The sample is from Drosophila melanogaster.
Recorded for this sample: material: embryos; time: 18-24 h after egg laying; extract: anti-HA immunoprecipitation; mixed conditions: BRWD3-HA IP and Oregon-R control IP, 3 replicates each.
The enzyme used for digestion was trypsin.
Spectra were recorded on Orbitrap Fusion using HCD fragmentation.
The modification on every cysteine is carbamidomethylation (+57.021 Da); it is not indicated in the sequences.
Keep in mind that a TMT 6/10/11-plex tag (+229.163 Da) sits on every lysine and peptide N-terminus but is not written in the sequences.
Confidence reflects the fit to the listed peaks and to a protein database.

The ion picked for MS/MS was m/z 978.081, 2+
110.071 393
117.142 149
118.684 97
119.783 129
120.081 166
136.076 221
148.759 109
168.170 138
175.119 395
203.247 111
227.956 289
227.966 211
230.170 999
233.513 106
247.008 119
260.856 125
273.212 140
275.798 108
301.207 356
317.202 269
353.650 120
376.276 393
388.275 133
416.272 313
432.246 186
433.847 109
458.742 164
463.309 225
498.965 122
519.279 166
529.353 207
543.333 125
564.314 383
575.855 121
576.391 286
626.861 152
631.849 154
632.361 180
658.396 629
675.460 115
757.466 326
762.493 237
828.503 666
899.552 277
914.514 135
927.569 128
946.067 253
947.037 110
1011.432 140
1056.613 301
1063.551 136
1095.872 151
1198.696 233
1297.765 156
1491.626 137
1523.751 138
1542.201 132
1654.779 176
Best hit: SVLEVAVEHSVLSK, probability 0.99
Calculated mass: 1954.1505 Da | Protein match: 26S proteasome non-ATPase regulatory subunit 8 (Rpn12, Q9V436) | Organism: Drosophila melanogaster | Order not shown by the fragments: none
Fragment annotation:
- y1, 376.276
- y2, 463.309
- y3, 576.391
- y4, 675.460
- y5, 762.493
- y6, 899.552
- y9, 1198.696
- y10, 1297.765
- b1, 317.202
- b2, 416.272
- b3, 529.353
- b4, 658.396
- b5, 757.466
- b6, 828.503
- b7, 927.569
- b8, 1056.613
- b10-H2O++, 631.849
- a2, 388.275
- H immonium, 110.071
- cleaved tag, 230.170